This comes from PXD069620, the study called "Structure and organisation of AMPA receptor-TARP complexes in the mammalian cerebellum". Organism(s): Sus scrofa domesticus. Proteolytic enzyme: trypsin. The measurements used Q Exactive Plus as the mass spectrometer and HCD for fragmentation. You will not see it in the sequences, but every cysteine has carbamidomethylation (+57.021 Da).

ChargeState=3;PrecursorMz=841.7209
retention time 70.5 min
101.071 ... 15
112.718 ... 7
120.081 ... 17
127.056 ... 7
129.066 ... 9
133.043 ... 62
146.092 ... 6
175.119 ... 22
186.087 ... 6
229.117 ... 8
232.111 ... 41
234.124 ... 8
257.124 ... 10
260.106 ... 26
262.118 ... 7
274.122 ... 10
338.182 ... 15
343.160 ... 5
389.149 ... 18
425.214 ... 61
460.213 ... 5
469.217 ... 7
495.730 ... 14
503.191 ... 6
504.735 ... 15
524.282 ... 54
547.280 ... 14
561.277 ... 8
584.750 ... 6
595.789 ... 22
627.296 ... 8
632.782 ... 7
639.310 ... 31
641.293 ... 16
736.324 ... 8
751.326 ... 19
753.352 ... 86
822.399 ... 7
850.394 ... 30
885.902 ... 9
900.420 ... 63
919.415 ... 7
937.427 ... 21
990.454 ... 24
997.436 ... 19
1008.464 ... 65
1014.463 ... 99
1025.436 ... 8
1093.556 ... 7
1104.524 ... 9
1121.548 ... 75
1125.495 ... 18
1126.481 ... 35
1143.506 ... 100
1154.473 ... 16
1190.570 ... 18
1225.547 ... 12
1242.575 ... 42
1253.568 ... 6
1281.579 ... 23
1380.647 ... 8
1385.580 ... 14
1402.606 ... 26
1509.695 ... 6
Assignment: AGQNGWHVSAICVENFNDVSYR
Chance of being right: 99%
Modifications: only the fixed ones; Monoisotopic mass: 2522.1397 Da; Mass error: +0.5 ppm; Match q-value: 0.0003; Precursor neutral mass: 2522.141 Da; Stretches of unproven order: A1-G2, N4-H7
Labelled peaks:
175.119: y1
338.182: y2
425.214: y3
524.282: y4
639.310: y5
753.352: y6
900.420: y7
1014.463: y8
1143.506: y9
1242.575: y10
1402.606: y11
129.066: b2
257.124: b3
751.326: b7
850.394: b8
937.427: b9
469.217: b9²⁺
1008.464: b10
504.735: b10²⁺
1121.548: b11
561.277: b11²⁺
1281.579: b12
641.293: b12²⁺
1380.647: b13
1509.695: b14
885.902: b16²⁺
736.324: y6-NH3
997.436: y8-NH3
1125.495: y9-H2O
1126.481: y9-NH3
1225.547: y10-NH3
1385.580: y11-NH3
919.415: b9-H2O
460.213: b9-H2O²⁺
990.454: b10-H2O
495.730: b10-H2O²⁺
1104.524: b11-NH3
632.782: b12-NH3²⁺
101.071: a2
822.399: a8
1093.556: a11
186.087: internal-GQ
229.117: internal-VE
232.111: internal-CV-CO
234.124: internal-NF-CO
260.106: internal-CV
262.118: internal-NF
274.122: internal-IC
343.160: internal-VEN
389.149: internal-CVE
503.191: internal-CVEN
120.081: Imm-F
133.043: Imm-C(cam)